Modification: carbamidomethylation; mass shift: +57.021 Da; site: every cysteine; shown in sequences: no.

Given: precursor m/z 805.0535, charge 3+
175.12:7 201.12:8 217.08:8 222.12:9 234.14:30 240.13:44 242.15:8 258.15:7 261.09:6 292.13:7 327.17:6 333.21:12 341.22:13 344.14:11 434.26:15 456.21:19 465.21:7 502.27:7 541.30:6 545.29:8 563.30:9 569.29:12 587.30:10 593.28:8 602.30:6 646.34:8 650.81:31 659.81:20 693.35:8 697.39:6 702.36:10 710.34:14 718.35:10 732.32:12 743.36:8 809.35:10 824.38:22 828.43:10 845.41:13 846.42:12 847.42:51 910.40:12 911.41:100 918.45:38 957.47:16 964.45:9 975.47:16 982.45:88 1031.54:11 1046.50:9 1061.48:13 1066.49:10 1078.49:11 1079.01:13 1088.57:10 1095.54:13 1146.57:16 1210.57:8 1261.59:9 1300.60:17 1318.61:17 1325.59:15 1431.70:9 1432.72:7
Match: EKSELKMEIDDLASNM[Oxidation]ETVSK (prob. 0.99)
Elemental formula: C99H169N25O40S2 | Calculated monoisotopic mass: 2412.1400 Da | Intensity explained: 82% | Order not shown by the fragments: E1-K2, S3-L5, K6-M7, S20-K21
Matched peaks:
y2 +SK 234.14
y3 +V 333.21
y4 +T 434.26
y5 +E 563.30
y6 +M[Oxidation] 710.34
y7 +N 824.38
y8 +S 911.41
y8^2 456.21
y9 +A 982.45
y10 +L 1095.54
y11 +D 1210.57
y12 +D 1325.59
y19^2 1078.49
b2 +EK 258.15
b5 +SEL 587.30
b7 +KM 846.42
b8 +E 975.47
b9 +I 1088.57
b10^2 +D 602.30
b11 +D 1318.61
b11^2 659.81
b12 +L 1431.70
y5-H2O 545.29
y6-CH4SO 646.34
y8-CH4SO 847.42
y9-CH4SO 918.45
y9-H2O 964.45
y10-CH4SO 1031.54
y11-CH4SO 1146.57
y12-CH4SO 1261.59
y19-CH4SO^2 1046.50
b2-H2O 240.13
b3-H2O 327.17
b5-H2O 569.29
b6-H2O 697.39
b7-H2O 828.43
b8-H2O 957.47
b10-H2O^2 593.28
b11-H2O 1300.60
b11-H2O^2 650.81
b13-NH3^2 743.36
internal TV 201.12
internal SE 217.08
internal ME 261.09
internal IDD 344.14

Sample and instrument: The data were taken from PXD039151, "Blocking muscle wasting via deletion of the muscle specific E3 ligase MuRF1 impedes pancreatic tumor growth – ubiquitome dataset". The sample was prepared from Mus musculus. Experimental condition: material: tibialis anterior muscle (pooled); extract: diGly (K-ε-GG) ubiquitin remnant peptide enrichment. The sample was digested using trypsin. MS instrument: Orbitrap Fusion Lumos | fragmentation: HCD.